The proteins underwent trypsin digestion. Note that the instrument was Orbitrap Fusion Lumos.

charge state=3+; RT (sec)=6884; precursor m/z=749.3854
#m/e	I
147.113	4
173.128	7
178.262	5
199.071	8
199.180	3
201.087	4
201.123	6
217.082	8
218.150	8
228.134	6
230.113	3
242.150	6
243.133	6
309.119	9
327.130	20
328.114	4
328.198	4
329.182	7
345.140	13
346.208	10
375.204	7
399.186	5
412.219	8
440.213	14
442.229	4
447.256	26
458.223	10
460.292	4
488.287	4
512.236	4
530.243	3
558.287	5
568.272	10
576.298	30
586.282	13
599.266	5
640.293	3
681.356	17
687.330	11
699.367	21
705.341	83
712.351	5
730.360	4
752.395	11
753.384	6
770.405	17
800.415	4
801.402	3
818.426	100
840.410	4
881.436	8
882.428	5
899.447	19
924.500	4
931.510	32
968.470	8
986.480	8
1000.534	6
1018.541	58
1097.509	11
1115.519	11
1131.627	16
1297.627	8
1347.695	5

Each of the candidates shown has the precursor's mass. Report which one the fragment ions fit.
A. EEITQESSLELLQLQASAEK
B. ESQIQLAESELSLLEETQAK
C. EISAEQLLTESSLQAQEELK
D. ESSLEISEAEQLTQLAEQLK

B
The b and y ion matches total 1 for A, 20 for B, 3 for C and 2 for D.

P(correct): 99%
Peaks accounted for:
147.11 y1
199.07 b2-H2O
201.09 internal AE
201.12 y2-NH3
217.08 b2
218.15 y2
230.11 internal TQ
242.15 internal QI
243.13 internal EL
327.13 b3-H2O
328.11 b3-NH3
328.20 y3-H2O
329.18 y3-NH3
345.14 b3
346.21 y3
440.21 b4-H2O
442.23 internal QLAE
447.26 y4
458.22 b4
558.29 y5-H2O
568.27 b5-H2O
576.30 y5
586.28 b5
681.36 b6-H2O
687.33 y6-H2O
699.37 b6
705.34 y6
730.36 y13-NH3(2+)
752.40 b7-H2O
753.38 b7-NH3
770.41 b7
800.42 y7-H2O
801.40 y7-NH3
818.43 y7
881.44 b8-H2O
882.43 b8-NH3
899.45 b8
931.51 y8
968.47 b9-H2O
986.48 b9
1000.53 y9-H2O
1018.54 y9
1097.51 b10-H2O
1115.52 b10
1131.63 y10
1297.63 b12-H2O
1347.70 y12